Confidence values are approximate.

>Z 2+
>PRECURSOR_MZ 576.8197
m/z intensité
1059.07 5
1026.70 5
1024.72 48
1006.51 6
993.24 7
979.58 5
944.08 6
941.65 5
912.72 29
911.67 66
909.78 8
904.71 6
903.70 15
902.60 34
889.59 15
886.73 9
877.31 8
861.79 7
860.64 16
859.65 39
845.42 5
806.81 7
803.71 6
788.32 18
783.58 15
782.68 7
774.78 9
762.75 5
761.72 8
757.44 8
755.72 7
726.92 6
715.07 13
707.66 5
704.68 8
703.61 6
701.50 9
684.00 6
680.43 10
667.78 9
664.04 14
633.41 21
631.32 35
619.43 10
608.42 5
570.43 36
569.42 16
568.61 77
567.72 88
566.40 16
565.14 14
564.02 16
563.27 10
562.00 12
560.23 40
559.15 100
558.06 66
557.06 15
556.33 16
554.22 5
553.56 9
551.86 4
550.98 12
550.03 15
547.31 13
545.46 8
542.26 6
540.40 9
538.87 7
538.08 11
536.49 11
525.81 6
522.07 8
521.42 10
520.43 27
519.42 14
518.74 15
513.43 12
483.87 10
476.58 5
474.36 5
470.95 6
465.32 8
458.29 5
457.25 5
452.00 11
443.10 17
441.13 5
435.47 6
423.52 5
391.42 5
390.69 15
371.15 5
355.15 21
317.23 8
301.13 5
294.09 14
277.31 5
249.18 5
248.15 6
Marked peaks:
m/z 423.52: y3 +EFK
m/z 520.43: y4 +P
m/z 619.43: y5 +V
m/z 782.68: y6 +Y
m/z 911.67: y7 +E
m/z 1024.72: y8 +I
m/z 633.41: b5
m/z 859.65: b7 +PE
m/z 277.31: y2-NH3
m/z 567.72: prec-H2O^2
m/z 521.42: y4 iso1
m/z 860.64: b7 iso1
m/z 912.72: y7 iso1
Candidates, best first:
  KIEYVPEFK (prob. 99%)
Error: +1.9 ppm
Matched intensity: 25%
Bond coverage: 7 of 8
Protein match: Uncharacterized protein (SELMODRAFT_444713, D8SCA8)
Position in protein: 365-373
Taxon: Selaginella moellendorffii
Neutral mass: 1151.625 Da
Order not fixed by the main ion series: F8-K9

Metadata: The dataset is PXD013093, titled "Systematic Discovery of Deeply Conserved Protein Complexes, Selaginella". Sample from Selaginella moellendorffii. Conditions of this sample: run type: fraction series; material: green tissue; extract: native protein extract, size exclusion chromatography; fraction: SEC fraction 40. Proteins were digested with trypsin. The instrument in this experiment was Orbitrap Fusion Lumos. MS2 resolution: low (0.5 m/z tolerance).